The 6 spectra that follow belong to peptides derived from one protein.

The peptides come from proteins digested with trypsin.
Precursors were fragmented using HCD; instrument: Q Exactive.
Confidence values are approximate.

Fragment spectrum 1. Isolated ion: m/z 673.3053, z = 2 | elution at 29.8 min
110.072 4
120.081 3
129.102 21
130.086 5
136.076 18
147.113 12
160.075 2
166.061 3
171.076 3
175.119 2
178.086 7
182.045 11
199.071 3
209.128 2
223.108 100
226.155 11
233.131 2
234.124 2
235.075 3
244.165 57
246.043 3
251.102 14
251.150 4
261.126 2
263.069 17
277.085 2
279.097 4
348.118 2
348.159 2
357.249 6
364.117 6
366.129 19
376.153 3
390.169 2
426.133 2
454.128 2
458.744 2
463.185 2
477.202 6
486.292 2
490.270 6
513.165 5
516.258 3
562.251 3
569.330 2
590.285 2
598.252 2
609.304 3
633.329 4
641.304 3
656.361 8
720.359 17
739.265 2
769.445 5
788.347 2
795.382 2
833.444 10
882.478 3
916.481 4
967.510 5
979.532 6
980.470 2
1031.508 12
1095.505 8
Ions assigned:
* 129.102 = y1-H2O
* 130.086 = y1-NH3
* 136.076 = immonium Y
* 147.113 = y1
* 223.108 = a2
* 226.155 = y2-H2O
* 233.131 = int M[Oxidation]L-CO
* 235.075 = int SM[Oxidation]
* 244.165 = y2
* 251.102 = b2
* 261.126 = int M[Oxidation]L
* 263.069 = int DM[Oxidation]
* 277.085 = int M[Oxidation]E
* 279.097 = int YD
* 348.118 = b3-H2O
* 348.159 = int M[Oxidation]LS
* 357.249 = y3
* 364.117 = int SM[Oxidation]E
* 366.129 = b3
* 376.153 = int DM[Oxidation]L
* 390.169 = int M[Oxidation]EL
* 426.133 = int YDM[Oxidation]
* 463.185 = int DM[Oxidation]LS
* 477.202 = int LSM[Oxidation]E
* 486.292 = y4
* 513.165 = b4
* 562.251 = b5-CH4SO
* 569.330 = y5-CH4SO
* 633.329 = y5
* 641.304 = prec-CH4SO^2
* 656.361 = y6-CH4SO
* 720.359 = y6
* 769.445 = y7-CH4SO
* 833.444 = y7
* 916.481 = y8-CH4SO
* 980.470 = y8
* 1031.508 = y9-CH4SO
* 1095.505 = y9
Interpretation: SYDM[Oxidation]LSM[Oxidation]ELPK [near certain, 99%]

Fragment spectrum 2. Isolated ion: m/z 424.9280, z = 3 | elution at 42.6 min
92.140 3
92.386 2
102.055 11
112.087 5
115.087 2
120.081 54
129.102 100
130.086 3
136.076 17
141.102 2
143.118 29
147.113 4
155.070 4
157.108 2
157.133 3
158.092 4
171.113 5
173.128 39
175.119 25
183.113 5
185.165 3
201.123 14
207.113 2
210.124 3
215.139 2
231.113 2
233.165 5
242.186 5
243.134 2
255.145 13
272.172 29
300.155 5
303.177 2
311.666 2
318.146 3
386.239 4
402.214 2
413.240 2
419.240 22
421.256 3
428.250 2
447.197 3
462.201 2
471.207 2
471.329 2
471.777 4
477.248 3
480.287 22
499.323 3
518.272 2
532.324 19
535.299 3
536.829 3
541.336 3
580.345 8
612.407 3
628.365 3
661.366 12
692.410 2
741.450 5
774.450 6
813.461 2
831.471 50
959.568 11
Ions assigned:
* 102.055 = immonium E
* 112.087 = immonium R-NH3
* 120.081 = immonium F
* 143.118 = int GL-CO
* 157.108 = y1-H2O
* 158.092 = y1-NH3
* 171.113 = int GL
* 173.128 = a2
* 175.119 = y1
* 183.113 = b2-H2O
* 201.123 = b2
* 210.124 = y3^2
* 215.139 = int LE-CO
* 242.186 = int LK
* 243.134 = int LE
* 255.145 = y2-NH3
* 272.172 = y2
* 300.155 = int GLE
* 386.239 = int SLKG
* 402.214 = y3-NH3
* 413.240 = int GLEL
* 419.240 = y3
* 428.250 = int KGLE
* 471.329 = a5
* 471.777 = y8-NH3^2
* 480.287 = y8^2
* 499.323 = b5
* 532.324 = y4
* 536.829 = y9^2
* 580.345 = y10^2
* 612.407 = b6
* 661.366 = y5
* 741.450 = b7
* 774.450 = y6
* 813.461 = y7-H2O
* 831.471 = y7
* 959.568 = y8
Interpretation: ISLKGLELFPR [near certain, 99%]

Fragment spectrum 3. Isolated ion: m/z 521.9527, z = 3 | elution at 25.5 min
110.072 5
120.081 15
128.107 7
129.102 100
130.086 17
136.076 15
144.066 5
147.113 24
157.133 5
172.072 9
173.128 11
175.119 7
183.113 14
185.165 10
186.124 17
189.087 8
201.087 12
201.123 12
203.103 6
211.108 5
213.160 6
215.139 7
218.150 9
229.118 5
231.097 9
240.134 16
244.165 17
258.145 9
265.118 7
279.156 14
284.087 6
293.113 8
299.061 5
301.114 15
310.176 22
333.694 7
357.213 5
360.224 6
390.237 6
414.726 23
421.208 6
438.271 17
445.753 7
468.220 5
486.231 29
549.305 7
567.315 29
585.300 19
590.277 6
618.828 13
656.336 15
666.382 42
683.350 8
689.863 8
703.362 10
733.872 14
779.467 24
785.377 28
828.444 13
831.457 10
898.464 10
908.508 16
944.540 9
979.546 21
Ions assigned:
* 129.102 = y1-H2O
* 130.086 = y1-NH3
* 136.076 = immonium Y
* 147.113 = y1
* 172.072 = int GN
* 185.165 = int LV-CO
* 186.124 = b2
* 201.087 = int AE
* 201.123 = int EV-CO
* 211.108 = int EV-H2O
* 213.160 = int LV
* 229.118 = int EV
* 240.134 = int EK-H2O
* 258.145 = int EK
* 301.114 = int GNE
* 310.176 = y2
* 333.694 = y5^2
* 357.213 = int VEK
* 390.237 = y6^2
* 421.208 = int EKY
* 438.271 = y3
* 445.753 = y7-H2O^2
* 468.220 = b5-H2O
* 486.231 = b5
* 549.305 = y4-H2O
* 567.315 = y4
* 585.300 = b6
* 618.828 = b12-H2O^2
* 656.336 = b7
* 666.382 = y5
* 689.863 = y12^2
* 779.467 = y6
* 785.377 = b8
* 898.464 = b9
* 908.508 = y7
* 979.546 = y8
Interpretation: GKGNEVAELVEKYK [near certain, 99%]

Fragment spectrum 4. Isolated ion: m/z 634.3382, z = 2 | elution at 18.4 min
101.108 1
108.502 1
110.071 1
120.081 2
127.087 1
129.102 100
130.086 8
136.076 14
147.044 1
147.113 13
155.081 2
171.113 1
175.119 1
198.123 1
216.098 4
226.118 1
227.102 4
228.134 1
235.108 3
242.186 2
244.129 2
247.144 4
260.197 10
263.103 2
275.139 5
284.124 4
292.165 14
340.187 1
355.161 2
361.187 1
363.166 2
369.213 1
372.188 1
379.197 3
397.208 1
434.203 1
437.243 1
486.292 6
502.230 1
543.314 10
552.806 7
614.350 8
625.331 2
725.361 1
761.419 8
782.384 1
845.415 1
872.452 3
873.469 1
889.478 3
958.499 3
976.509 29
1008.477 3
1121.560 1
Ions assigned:
* 101.108 = immonium K
* 120.081 = immonium F
* 127.087 = int GP-CO
* 129.102 = y1-H2O
* 130.086 = y1-NH3
* 136.076 = immonium Y
* 147.113 = y1
* 155.081 = int GP
* 216.098 = int SQ
* 226.118 = int AGP
* 227.102 = int PE
* 242.186 = y2-H2O
* 260.197 = y2
* 275.139 = b2-NH3
* 284.124 = int GPE
* 292.165 = b2
* 340.187 = int PEI
* 355.161 = int AGPE
* 361.187 = b3-H2O
* 363.166 = int SQF
* 379.197 = b3
* 397.208 = int GPEI
* 434.203 = int SQFA
* 486.292 = y4
* 543.314 = y5
* 552.806 = y10^2
* 614.350 = y6
* 625.331 = prec-H2O^2
* 725.361 = b6
* 761.419 = y7
* 782.384 = b7
* 872.452 = y8-NH3
* 889.478 = y8
* 958.499 = y9-H2O
* 976.509 = y9
* 1008.477 = b9
* 1121.560 = b10
Interpretation: YKSQFAGPEIK [near certain, 99%]

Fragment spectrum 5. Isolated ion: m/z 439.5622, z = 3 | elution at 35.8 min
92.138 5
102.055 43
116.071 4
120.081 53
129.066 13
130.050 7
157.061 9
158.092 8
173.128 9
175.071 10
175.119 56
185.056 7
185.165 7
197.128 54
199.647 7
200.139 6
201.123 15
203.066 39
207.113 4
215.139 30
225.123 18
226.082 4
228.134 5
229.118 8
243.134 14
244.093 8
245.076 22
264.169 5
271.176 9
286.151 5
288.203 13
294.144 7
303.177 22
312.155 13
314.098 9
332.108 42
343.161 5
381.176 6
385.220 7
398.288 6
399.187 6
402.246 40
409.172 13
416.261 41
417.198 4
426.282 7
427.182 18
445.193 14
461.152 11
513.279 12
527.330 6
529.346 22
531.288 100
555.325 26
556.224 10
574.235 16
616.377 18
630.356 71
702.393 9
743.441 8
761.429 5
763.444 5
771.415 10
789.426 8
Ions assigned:
* 102.055 = a1
* 158.092 = y1-NH3
* 173.128 = int IS-CO
* 175.071 = int SD-CO
* 175.119 = y1
* 185.056 = int SD-H2O
* 200.139 = int NI-CO
* 201.123 = int IS
* 203.066 = int SD
* 215.139 = a2
* 225.123 = b2-H2O
* 226.082 = int EN-H2O
* 228.134 = int NI
* 229.118 = int VE
* 243.134 = b2
* 244.093 = int EN
* 245.076 = int DE
* 271.176 = y2-NH3
* 288.203 = y2
* 312.155 = b3-H2O
* 314.098 = int SDE-H2O
* 332.108 = int SDE
* 343.161 = int VEN
* 385.220 = y3-NH3
* 402.246 = y3
* 417.198 = a4
* 427.182 = b4-H2O
* 445.193 = b4
* 513.279 = y4-H2O
* 531.288 = y4
* 556.224 = b5-H2O
* 574.235 = b5
* 630.356 = y5
* 743.441 = y6
Interpretation: EISDEIVENIR [near certain, 99%]
Another precursor seems to contribute: VRGIEFSLLQR, charge 3, m/z 439.93; its peaks: y2 303.177, y3 416.261, b4 426.282, y4 529.346, b5 555.325, y5 616.377, b6 702.393, y6 763.444, b7 789.426

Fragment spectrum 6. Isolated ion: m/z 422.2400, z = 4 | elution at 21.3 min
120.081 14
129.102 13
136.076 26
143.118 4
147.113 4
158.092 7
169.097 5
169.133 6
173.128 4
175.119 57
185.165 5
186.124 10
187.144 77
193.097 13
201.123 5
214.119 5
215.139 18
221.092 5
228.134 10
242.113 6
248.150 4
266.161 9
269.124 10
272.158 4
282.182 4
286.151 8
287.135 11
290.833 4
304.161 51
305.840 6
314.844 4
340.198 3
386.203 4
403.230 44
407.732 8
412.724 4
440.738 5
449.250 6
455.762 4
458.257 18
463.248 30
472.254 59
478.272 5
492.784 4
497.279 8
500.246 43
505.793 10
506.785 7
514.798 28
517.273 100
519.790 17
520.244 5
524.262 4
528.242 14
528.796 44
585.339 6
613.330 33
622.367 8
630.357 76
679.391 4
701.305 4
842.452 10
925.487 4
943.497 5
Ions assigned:
* 136.076 = immonium Y
* 158.092 = y1-NH3
* 175.119 = y1
* 186.124 = int NV-CO
* 187.144 = int TI-CO
* 193.097 = int GY-CO
* 214.119 = int NV
* 215.139 = int TI
* 221.092 = int GY
* 228.134 = int LN
* 248.150 = b2-H2O
* 266.161 = b2
* 286.151 = y2-H2O
* 287.135 = y2-NH3
* 304.161 = y2
* 340.198 = b6^2
* 386.203 = y3-NH3
* 403.230 = y3
* 412.724 = b7-H2O^2
* 463.248 = b8-H2O^2
* 472.254 = b8^2
* 500.246 = y4-NH3
* 517.273 = y4
* 519.790 = b9-H2O^2
* 528.796 = b9^2
* 585.339 = b10^2
* 613.330 = y5-NH3
* 622.367 = b5
* 630.357 = y5
* 679.391 = b6
* 842.452 = b7
* 925.487 = b8-H2O
* 943.497 = b8
Interpretation: HKDKIGYTILNVER [near certain, 98%]

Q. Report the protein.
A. D-3-phosphoglycerate dehydrogenase (Cthe_3035, A3DJV2, Acetivibrio thermocellus).

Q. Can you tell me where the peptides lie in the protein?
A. ISLKGLELFPR (10-20), SYDMLSMELPK (39-49), GKGNEVAELVEKYK (114-127), YKSQFAGPEIK (126-136), HKDKIGYTILNVER (352-365), EISDEIVENIR (366-376).

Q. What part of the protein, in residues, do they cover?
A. The sequence coverage is 70 of 391 residues, equal to 18%.